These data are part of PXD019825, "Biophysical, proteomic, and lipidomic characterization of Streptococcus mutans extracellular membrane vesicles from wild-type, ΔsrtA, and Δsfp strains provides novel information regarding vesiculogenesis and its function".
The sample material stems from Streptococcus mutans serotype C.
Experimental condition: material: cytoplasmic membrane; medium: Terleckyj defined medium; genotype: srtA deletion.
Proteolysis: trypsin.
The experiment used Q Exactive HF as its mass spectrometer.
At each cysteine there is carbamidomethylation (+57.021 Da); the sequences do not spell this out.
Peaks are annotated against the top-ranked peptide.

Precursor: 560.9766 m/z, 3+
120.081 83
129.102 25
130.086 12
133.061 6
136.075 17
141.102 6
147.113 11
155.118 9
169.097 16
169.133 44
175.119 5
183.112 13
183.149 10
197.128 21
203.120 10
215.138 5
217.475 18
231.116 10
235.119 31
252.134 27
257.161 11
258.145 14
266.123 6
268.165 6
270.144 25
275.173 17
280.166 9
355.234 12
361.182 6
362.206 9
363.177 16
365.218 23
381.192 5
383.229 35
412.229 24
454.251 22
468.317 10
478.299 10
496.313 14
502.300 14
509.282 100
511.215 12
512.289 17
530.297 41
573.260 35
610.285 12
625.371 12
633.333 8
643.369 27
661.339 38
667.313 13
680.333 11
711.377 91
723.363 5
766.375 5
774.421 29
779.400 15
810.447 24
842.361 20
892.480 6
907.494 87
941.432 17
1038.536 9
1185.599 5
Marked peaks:
* 147.113 = y_1+
* 275.173 = y_2+
* 412.229 = y_3+
* 509.282 = y_4+
* 711.377 = y_6+
* 810.447 = y_7+
* 907.494 = y_8+
* 454.251 = y_8++
* 1038.536 = y_9+
* 1185.599 = y_10+
* 383.229 = b_4+
* 496.313 = b_5+
* 774.421 = b_7+
* 129.102 = y_1-H2O+
* 130.086 = y_1-NH3+
* 257.161 = y_2-H2O+
* 258.145 = y_2-NH3+
* 365.218 = b_4-H2O+
* 478.299 = b_5-H2O+
* 625.371 = b_6-H2O+
* 183.149 = a_2+
* 355.234 = a_4+
* 468.317 = a_5+
* 141.102 = internal PA-CO
* 169.097 = internal PA
* 169.133 = internal PV-CO
* 197.128 = internal PV
* 215.138 = internal TI
* 235.119 = internal PH
* 252.134 = internal PAT-H2O
* 266.123 = internal HQ
* 270.144 = internal PAT
* 362.206 = internal TIF
* 363.177 = internal PHQ
* 530.297 = internal PATIF
* 633.333 = internal PVTTPH
* 661.339 = internal PATIFM
* 120.081 = immonium F
Hits:
1. IPATIFMPVTTPHQK - near certain
Protein match: L-threonine dehydratase (ilvA, A0AAX1K1M0); Species: Streptococcus mutans; Stretches of unproven order: I1-T4